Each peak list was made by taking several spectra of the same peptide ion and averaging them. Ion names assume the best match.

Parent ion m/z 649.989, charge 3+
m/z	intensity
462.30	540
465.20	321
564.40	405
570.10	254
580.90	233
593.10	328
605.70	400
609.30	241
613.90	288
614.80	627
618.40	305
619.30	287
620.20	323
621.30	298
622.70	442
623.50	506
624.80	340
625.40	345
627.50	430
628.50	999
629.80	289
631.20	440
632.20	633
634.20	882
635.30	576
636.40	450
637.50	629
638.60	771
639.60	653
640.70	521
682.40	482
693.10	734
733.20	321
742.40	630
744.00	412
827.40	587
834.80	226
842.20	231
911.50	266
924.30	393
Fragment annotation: 462.30: y4, 625.40: y5, 682.40: y6, 593.10: y10++, 628.50: y11++, 693.10: y12++, 742.40: y13++, 827.40: y15++, 465.20: b4, 564.40: b5, 911.50: b8, 570.10: b10++, 634.20: b11++, 744.00: b13++
Peptide call: FFAVVEAM[Oxidation]LNQGYSIDK, probability 0.99
PTMs: oxidation on M8
Formula: C89H134N20O27S
Theoretical neutral mass: 1946.9448 Da
Intensity explained: 40%
Cleavages seen: 10 of 16
Protein: Carbamoyl phosphate synthase arginine-specific large chain, mitochondrial (arg4, O94313)
Taxon: Schizosaccharomyces pombe

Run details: Organism of origin: Schizosaccharomyces pombe. Fragmented using CID. Low-resolution MS/MS; allow 0.5 m/z on fragment masses.